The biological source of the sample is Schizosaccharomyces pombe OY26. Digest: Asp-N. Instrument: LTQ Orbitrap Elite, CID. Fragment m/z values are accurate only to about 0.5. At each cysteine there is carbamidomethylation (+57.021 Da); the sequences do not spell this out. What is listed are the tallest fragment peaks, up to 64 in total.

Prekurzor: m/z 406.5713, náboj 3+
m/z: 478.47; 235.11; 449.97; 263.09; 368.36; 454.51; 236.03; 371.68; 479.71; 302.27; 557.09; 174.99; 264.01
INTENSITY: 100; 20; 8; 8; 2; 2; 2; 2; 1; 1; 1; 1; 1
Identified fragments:
ion	m/z
y9^2+	478.47
a2	235.11
y8^2+	449.97
b2	263.09
y10^3+	368.36
Putative peptide: DFGLANAKRIL [0.60]